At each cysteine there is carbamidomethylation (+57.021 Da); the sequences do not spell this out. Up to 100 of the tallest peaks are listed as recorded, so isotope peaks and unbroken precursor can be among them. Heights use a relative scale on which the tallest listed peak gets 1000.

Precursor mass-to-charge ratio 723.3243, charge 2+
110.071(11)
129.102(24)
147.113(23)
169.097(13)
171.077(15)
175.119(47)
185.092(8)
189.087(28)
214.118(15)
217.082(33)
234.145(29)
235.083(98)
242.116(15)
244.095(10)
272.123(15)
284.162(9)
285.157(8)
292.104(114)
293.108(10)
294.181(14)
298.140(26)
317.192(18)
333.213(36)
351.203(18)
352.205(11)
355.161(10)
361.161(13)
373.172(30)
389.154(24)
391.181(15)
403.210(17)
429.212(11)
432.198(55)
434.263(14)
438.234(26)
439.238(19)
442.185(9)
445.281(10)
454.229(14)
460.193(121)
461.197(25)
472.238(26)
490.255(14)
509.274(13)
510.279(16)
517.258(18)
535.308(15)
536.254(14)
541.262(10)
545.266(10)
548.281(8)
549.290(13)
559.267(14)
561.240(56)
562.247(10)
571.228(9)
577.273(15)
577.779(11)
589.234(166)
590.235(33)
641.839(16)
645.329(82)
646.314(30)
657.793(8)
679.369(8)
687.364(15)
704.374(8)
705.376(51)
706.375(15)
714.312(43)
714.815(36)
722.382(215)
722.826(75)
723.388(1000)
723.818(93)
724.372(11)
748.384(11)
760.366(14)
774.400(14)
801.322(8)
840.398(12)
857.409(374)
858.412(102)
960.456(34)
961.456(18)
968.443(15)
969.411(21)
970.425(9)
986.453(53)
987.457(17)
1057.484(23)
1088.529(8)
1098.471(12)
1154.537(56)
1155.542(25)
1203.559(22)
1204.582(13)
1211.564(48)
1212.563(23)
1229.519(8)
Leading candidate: HN(-nh3)GPAEPDGAAEAAR, 0.75
Ion assignments: 110.07 [imm. H] | 169.10 [internal-PA] | 175.12 [y1] | 235.08 [b2] | 272.12 [internal-AAE] | 292.10 [b3] | 293.11 [b3 13C] | 298.14 [internal-PAE] | 317.19 [y3] | 355.16 [internal-GPAE] | 361.16 [a4] | 389.15 [b4] | 429.21 [y9 2+] | 432.20 [a5] | 442.19 [b5-H2O] | 460.19 [b5] | 461.20 [b5 13C] | 561.24 [a6] | 562.25 [a6 13C] | 571.23 [b6-H2O] | 589.23 [b6] | 590.24 [b6 13C] | 645.33 [y7] | 714.31 [precursor-H2O 2+] | 714.82 [precursor-H2O 2+ 13C] | 760.37 [y8] | 801.32 [b8] | 857.41 [y9] | 858.41 [y9 13C] | 968.44 [y10-H2O] | 986.45 [y10] | 987.46 [y10 13C] | 1057.48 [y11] | 1154.54 [y12] | 1155.54 [y12 13C] | 1211.56 [y13] | 1212.56 [y13 13C]

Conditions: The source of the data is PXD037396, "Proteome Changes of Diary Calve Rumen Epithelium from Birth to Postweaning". This one is from Bos taurus. Sample conditions: strain: Holstein; material: rumen epithelium. The proteins underwent trypsin digestion. Acquisition details: instrument Q Exactive HF, fragmentation HCD.